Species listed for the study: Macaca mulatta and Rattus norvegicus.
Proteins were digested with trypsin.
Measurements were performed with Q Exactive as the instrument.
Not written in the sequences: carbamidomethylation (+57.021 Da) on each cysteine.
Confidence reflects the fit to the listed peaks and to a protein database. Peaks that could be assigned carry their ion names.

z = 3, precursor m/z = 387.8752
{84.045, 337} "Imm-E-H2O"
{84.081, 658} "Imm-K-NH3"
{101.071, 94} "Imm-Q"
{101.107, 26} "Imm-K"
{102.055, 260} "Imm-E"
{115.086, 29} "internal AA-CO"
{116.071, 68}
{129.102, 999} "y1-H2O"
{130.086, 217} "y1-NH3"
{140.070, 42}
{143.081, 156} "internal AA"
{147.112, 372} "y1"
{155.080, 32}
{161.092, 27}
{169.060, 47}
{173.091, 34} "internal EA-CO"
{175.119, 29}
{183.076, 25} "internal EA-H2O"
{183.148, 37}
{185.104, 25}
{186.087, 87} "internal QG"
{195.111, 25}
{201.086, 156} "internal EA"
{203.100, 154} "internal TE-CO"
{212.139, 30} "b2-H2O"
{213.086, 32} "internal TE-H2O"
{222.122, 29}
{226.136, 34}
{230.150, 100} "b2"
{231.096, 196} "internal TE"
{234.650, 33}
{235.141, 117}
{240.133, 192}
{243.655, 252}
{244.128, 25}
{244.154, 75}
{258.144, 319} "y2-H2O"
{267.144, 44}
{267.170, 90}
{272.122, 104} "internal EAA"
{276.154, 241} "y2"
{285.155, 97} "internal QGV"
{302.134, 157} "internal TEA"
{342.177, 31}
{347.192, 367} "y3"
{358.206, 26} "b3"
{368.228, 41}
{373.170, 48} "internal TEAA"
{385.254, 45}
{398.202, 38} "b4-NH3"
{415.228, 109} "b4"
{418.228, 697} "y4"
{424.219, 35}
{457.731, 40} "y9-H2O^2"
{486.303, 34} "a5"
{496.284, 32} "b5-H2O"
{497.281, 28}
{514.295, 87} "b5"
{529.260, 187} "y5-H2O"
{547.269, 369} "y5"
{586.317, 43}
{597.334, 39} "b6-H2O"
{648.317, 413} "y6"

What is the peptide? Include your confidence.
TKQGVTEAAEK (confidence 0.99)

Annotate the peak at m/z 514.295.
That peak, m/z 514.295, is b5: the first 5 residues (TKQGV), charge 1+.

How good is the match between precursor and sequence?
theoretical_mz=387.8752; error=0.0 ppm.